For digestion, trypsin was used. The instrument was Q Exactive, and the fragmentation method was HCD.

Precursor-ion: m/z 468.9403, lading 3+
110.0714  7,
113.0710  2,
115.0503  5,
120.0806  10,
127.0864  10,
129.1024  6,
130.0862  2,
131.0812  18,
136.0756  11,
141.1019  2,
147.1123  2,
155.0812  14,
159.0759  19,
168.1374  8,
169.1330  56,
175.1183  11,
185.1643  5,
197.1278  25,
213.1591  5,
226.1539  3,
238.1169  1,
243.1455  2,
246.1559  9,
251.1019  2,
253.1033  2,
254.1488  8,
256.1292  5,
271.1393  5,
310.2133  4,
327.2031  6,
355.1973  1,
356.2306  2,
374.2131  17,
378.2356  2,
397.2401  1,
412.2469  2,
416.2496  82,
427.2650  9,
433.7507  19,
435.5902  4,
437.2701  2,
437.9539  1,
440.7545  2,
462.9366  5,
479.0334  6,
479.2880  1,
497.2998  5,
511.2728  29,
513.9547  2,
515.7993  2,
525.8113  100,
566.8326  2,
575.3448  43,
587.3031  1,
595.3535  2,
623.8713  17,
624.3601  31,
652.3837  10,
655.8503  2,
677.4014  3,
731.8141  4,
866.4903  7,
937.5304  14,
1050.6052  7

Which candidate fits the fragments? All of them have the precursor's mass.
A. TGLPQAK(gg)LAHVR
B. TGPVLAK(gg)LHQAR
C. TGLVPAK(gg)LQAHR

Best fit: B
b and y ions matched in the spectrum: 4 for A, 16 for B and 9 for C.

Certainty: near certain
Fragment assignments: {"110.07": "H immonium", "127.09": "int GP-CO", "131.08": "a(2)", "155.08": "int GP", "159.08": "b(2)", "169.13": "int PV-CO", "175.12": "y(1)", "185.16": "int VL-CO", "197.13": "int PV", "213.16": "int VL", "238.12": "b(3)-H2O", "246.16": "y(2)", "254.15": "int GPV", "256.13": "b(3)", "310.21": "int PVL", "327.20": "a(4)", "355.20": "b(4)", "356.23": "int K(gg)L", "374.21": "y(3)", "416.25": "y(10)+++", "427.27": "int LAK(gg)", "433.75": "y(6)++", "462.94": "precursor-H2O+++", "511.27": "y(4)", "525.81": "y(8)++", "566.83": "y(9)-NH3++", "575.34": "y(9)++", "623.87": "y(10)++", "624.36": "y(5)", "652.38": "y(11)++", "866.49": "y(6)", "937.53": "y(7)", "1050.61": "y(8)"}